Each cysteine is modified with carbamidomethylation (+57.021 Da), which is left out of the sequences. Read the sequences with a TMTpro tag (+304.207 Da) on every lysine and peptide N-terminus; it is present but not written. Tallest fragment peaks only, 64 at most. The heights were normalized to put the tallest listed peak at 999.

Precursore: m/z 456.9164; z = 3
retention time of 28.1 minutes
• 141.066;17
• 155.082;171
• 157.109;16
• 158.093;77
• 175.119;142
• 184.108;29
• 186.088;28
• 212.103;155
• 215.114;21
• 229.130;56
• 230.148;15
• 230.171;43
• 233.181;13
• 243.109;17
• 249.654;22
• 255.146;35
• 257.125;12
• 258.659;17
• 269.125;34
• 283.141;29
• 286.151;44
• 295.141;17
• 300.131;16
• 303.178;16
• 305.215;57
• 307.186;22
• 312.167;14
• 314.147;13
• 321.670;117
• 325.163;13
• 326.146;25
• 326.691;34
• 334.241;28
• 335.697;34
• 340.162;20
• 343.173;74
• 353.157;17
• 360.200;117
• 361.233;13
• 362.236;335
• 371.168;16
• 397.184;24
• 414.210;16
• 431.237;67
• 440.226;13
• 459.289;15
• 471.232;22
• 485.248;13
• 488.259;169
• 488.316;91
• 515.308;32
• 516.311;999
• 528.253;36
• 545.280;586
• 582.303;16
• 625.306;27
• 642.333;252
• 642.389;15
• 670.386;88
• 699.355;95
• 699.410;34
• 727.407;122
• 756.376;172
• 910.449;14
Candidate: GPGPGGPGGAGGAR - secure, 99%
Taxon: Rattus norvegicus; Observed mass: 1367.727 Da
Annotation: y1 = 175.119, y3 = 303.178, y4 = 360.200, y5 = 431.237, y6 = 488.259, y7 = 545.280, y8 = 642.333, y8++ = 321.670, y9 = 699.355, y10 = 756.376, y12 = 910.449, b1 = 362.236, b2 = 459.289, b3 = 516.311, b5 = 670.386, b6 = 727.407, y1-H2O = 157.109, y1-NH3 = 158.093, y2-NH3 = 229.130, y3-NH3 = 286.151, y4-NH3 = 343.173, y5-NH3 = 414.210, y6-NH3 = 471.232, y7-NH3 = 528.253, y8-NH3 = 625.306, a1 = 334.241, a3 = 488.316, a5 = 642.389, a6 = 699.410, internal PG = 155.082, internal GGA = 186.088, internal GPG = 212.103, internal GGAG = 243.109, internal AGGA = 257.125, internal GPGG = 269.125, internal PGGA = 283.141, internal PGGAG = 340.162, internal PGGAGG = 397.184, tag ion = 305.215

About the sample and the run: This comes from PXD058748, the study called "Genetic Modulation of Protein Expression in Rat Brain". Organism(s): Rattus norvegicus. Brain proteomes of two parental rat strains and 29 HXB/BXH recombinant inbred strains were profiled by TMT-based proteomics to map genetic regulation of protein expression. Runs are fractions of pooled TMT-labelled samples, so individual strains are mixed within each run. Experimental condition: material: whole brain. Cleavage enzyme: trypsin. Spectra were recorded on Orbitrap Fusion using HCD fragmentation.